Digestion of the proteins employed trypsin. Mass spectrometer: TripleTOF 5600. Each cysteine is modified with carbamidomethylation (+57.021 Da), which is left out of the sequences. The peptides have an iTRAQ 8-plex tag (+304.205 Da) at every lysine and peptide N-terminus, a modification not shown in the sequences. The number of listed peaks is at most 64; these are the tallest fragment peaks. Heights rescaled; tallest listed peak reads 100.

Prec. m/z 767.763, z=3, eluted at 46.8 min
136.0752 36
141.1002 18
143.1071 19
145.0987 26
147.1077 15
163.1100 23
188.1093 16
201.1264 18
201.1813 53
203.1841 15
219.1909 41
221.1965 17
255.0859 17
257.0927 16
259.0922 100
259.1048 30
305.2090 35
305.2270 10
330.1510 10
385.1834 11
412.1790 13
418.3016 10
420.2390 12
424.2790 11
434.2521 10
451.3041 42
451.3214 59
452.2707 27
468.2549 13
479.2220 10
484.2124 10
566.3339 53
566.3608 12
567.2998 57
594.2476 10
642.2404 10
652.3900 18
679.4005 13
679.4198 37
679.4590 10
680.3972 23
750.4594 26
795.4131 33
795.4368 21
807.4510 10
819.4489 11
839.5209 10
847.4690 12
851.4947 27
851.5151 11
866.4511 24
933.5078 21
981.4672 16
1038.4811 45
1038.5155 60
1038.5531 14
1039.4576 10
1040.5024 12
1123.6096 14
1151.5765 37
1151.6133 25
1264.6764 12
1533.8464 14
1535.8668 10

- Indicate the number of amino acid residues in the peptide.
  Number of residues: 16.

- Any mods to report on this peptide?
  Yes, it bears deamidation on N6.

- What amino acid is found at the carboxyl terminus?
  K, that is, lysine.

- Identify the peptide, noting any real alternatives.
    FDIDAN(deam)GILSVTAIDK (prob. 0.99)

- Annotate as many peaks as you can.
  1038.5155: b7 | 451.3214: y1 | 567.2998: b2 | 566.3339: y2 | 1151.5765: b8 | 679.4198: y3 | 305.2090: cleaved tag | 795.4131: b4 | 452.2707: b1 | 750.4594: y4 | 866.4511: b5 | 680.3972: b3 | 652.3900: a3 | 981.4672: b6 | 1264.6764: b9 | 424.2790: a1 | 851.5151: y5

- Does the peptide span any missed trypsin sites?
  None present.

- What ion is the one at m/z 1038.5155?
  The identity of the m/z 1038.5155 peak is b7: the first 7 residues (FDIDANG), charge 1+.

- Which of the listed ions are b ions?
  b1, b2, b3, b4, b5, b6, b7, b8 and b9.